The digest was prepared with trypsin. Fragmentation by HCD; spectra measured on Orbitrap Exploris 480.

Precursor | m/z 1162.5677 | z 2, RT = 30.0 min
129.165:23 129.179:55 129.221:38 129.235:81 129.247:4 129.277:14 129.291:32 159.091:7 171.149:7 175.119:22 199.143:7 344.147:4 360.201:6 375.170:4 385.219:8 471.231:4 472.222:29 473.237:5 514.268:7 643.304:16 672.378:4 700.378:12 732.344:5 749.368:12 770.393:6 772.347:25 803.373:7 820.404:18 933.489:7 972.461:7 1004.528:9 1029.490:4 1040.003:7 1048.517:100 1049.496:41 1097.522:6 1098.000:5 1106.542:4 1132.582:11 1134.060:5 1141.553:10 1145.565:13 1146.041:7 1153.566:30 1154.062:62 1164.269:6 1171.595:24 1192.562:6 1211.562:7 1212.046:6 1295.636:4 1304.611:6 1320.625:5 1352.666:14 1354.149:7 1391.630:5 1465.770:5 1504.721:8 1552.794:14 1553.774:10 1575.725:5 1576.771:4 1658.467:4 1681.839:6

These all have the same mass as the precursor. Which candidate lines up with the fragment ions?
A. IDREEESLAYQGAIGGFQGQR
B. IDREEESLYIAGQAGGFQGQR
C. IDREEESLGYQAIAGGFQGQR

Which one? C, IDREEESLGYQAIAGGFQGQR. Looking at matched b and y ions, we get 15 for A, 15 for B and 23 for C.

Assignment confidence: 99%
Assignments:
m/z 175.119: y1
m/z 360.201: y3
m/z 385.219: b3
m/z 471.231: y4-NH3
m/z 514.268: b4
m/z 643.304: b5
m/z 732.344: y7-NH3
m/z 749.368: y7
m/z 772.347: b6
m/z 803.373: y8-NH3
m/z 820.404: y8
m/z 933.489: y9
m/z 972.461: b8
m/z 1004.528: y10
m/z 1029.490: b9
m/z 1040.003: y19-NH3^2
m/z 1048.517: y19^2
m/z 1097.522: y20-NH3^2
m/z 1132.582: y11
m/z 1153.566: precursor-H2O^2
m/z 1154.062: precursor-NH3^2
m/z 1192.562: b10
m/z 1295.636: y12
m/z 1320.625: b11
m/z 1352.666: y13
m/z 1391.630: b12
m/z 1465.770: y14
m/z 1504.721: b13
m/z 1552.794: y15
m/z 1681.839: y16